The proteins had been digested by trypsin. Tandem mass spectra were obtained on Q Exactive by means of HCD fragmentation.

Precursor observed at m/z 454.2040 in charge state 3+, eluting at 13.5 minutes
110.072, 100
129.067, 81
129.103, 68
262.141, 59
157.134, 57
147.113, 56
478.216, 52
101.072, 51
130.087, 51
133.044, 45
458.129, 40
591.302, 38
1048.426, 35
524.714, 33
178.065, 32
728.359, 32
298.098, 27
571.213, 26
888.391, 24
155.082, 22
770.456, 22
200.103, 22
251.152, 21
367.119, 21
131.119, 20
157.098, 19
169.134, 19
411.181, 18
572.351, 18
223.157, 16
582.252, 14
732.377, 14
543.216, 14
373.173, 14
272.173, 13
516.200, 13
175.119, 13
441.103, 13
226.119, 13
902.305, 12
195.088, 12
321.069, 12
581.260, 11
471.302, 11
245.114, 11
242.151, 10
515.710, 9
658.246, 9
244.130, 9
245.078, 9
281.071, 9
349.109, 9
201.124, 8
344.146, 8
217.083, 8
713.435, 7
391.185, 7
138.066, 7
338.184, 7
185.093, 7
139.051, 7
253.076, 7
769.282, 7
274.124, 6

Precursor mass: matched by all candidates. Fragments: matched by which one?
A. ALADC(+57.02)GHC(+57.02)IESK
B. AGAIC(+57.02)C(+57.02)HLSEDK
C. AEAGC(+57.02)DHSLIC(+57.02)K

B
Totals of matched b and y ions: 1 for A, 12 for B and 1 for C.

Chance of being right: 0.99
Assignments: 110.072 = H immonium | 129.067 = b2 | 129.103 = y1-H2O | 262.141 = y2 | 147.113 = y1 | 478.216 = y4 | 101.072 = a2 | 130.087 = y1-NH3 | 133.044 = C(cam) immonium | 458.129 = internal C(+57.02)C(+57.02)H | 591.302 = y5 | 1048.426 = y8 | 524.714 = y8^2 | 728.359 = y6 | 298.098 = internal C(+57.02)H | 571.213 = internal IC(+57.02)C(+57.02)H | 888.391 = y7 | 200.103 = b3 | 251.152 = internal HL | 411.181 = internal C(+57.02)HL | 223.157 = internal HL-CO | 373.173 = y3-H2O | 516.200 = y8-NH3^2 | 321.069 = internal C(+57.02)C(+57.02) | 581.260 = y9^2 | 245.114 = y2-NH3 | 242.151 = internal GAI | 515.710 = y8-H2O^2 | 244.130 = y2-H2O | 245.078 = internal ED | 201.124 = internal LS | 217.083 = internal SE | 391.185 = y3 | 338.184 = internal HLS | 274.124 = internal IC(+57.02)